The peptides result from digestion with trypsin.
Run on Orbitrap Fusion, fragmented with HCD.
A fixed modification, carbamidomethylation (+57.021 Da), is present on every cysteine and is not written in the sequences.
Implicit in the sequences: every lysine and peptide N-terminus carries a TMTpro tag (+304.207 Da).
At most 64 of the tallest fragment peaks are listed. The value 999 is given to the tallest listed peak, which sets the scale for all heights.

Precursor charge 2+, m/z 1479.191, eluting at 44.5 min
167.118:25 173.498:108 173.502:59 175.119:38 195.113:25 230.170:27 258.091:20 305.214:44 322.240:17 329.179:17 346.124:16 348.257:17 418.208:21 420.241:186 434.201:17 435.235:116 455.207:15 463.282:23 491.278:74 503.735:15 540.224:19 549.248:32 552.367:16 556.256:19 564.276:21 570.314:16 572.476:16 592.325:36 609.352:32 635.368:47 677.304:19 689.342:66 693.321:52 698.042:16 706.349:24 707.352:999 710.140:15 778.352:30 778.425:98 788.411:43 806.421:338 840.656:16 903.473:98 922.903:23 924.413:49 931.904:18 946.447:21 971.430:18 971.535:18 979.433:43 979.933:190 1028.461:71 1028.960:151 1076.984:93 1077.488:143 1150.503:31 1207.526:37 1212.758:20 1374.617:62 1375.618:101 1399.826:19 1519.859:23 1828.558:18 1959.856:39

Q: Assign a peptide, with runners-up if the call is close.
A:
#1 DATDVPPPPCQTPAGPETEEEPYR (confidence 99%)

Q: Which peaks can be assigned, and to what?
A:
167.118  PP-CO internal
175.119  y1
195.113  PP internal
258.091  PC internal
305.214  whole tag
418.208  y3-NH3
420.241  b1
435.235  y3
463.282  a2
491.278  b2
549.248  PPPPC internal
564.276  y4
592.325  b3
677.304  PPPPCQ internal
689.342  b4-H2O
693.321  y5
707.352  b4
778.425  a5
788.411  b5-H2O
806.421  b5
903.473  b6
979.433  y17^2+
1374.617  y12
1375.618  y12 iso1

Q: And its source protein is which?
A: Metaxin-1 (Mtx1, A0A0G2JU49), residues 399 to 422 (shared; other genes: 1).